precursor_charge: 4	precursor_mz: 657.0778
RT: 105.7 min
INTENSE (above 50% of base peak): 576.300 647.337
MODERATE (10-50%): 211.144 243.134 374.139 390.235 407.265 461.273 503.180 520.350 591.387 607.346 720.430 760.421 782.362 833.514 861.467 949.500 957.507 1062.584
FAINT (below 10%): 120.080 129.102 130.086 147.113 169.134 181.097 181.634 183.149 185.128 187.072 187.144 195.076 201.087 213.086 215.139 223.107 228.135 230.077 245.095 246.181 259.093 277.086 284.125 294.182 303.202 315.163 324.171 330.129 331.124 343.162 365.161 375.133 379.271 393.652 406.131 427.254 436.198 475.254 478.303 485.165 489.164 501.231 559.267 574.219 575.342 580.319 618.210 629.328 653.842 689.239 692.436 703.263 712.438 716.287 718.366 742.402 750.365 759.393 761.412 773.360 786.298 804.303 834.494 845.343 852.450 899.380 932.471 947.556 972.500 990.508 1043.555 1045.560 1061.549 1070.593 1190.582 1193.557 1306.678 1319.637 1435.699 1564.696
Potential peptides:
* IPPVLAELNDPM[+15.9949]EEAETIAN[+0.9840]ASGVK [secure, 99%]
Molecular formula: C113H185N27O42S; Precursor mass error: -2.7 ppm; Backbone bonds with an ion: 21 of 24; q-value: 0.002; Precursor neutral mass: 2624.282 Da; Stretches of unproven order: I1-P2, P3-V4, P11-M12
Fragment ions: 147.113 y1 | 246.181 y2 | 303.202 y3 | 390.235 y4 | 461.273 y5 | 576.300 y6 | 647.337 y7 | 324.171 y7++ | 760.421 y8 | 861.467 y9 | 990.508 y10 | 1061.549 y11 | 1190.582 y12 | 1319.637 y13 | 782.362 y15++ | 211.144 b2 | 407.265 b4 | 520.350 b5 | 591.387 b6 | 720.430 b7 | 833.514 b8 | 947.556 b9 | 1062.584 b10 | 1306.678 b12 | 129.102 y1-H2O | 130.086 y1-NH3 | 559.267 y6-NH3 | 629.328 y7-H2O | 315.163 y7-H2O++ | 972.500 y10-H2O | 750.365 y15-CH4SO++ | 773.360 y15-H2O++ | 1045.560 b10-NH3 | 183.149 a2 | 379.271 a4 | 692.436 a7 | 185.128 internal-LA | 187.072 internal-AN[+0.9840] | 187.144 internal-TI-CO | 201.087 internal-AE | 213.086 internal-DP | 215.139 internal-TI | 228.135 internal-LN | 230.077 internal-ND | 243.134 internal-EL | 245.095 internal-PM[+15.9949] | 259.093 internal-EE | 277.086 internal-M[+15.9949]E | 294.182 internal-PPV | 330.129 internal-EEA | 331.124 internal-N[+0.9840]ASG | 343.162 internal-LND | 374.139 internal-PM[+15.9949]E | 406.131 internal-M[+15.9949]EE | 427.254 internal-LAEL | 478.303 internal-PPVLA | 489.164 internal-DPM[+15.9949]E | 503.180 internal-PM[+15.9949]EE | 574.219 internal-PM[+15.9949]EEA | 607.346 internal-PPVLAE | 703.263 internal-PM[+15.9949]EEAE

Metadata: Source organism: Arabidopsis thaliana. Sample details: genotype: DCS2 overexpression (YFP tag); treatment: immunoprecipitation bait DCS2 (YFP tag). Enzyme used for proteolysis: trypsin. MS/MS on Orbitrap Fusion, fragmentation by HCD.